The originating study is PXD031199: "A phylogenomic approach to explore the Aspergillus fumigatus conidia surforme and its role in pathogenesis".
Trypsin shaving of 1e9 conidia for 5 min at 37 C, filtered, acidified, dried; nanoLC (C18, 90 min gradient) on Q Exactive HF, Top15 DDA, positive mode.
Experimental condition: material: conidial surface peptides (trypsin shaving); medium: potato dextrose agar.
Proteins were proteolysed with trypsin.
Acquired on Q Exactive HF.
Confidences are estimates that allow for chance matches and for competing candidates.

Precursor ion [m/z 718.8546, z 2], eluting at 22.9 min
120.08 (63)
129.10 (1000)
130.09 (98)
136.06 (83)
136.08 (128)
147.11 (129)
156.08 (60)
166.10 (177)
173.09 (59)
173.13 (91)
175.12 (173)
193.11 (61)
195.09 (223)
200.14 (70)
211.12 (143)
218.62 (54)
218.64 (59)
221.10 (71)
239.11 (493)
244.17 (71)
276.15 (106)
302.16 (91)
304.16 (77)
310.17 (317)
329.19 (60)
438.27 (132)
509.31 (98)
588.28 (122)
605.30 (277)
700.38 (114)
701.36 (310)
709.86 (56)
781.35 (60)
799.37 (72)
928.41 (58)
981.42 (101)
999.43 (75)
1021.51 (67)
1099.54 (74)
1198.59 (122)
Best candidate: HTVGSSTEEAKYK (confidence 0.99)
PTMs: none
Formula: C61H97N17O23
Calculated mass: 1435.6943 Da
Share of listed intensity explained: 57%
Cleavages seen: 7 of 12
Protein: LEA domain protein (ALT_1639, A0AAN5YR63)
Observed mass: 1435.695 Da
Order not shown by the fragments: H1-T2, G4-E8
Ions assigned: y1 at 147.11, y2 at 310.17, y3 at 438.27, y4 at 509.31, y10 at 1099.54, y11 at 1198.59, b2 at 239.11, b8 at 799.37, b9 at 928.41, b10 at 999.43, y1-H2O at 129.10, y1-NH3 at 130.09, b2-H2O at 221.10, b8-H2O at 781.35, b10-H2O at 981.42, a2 at 211.12, precursor-H2O 2+ at 709.86, immonium Y at 136.08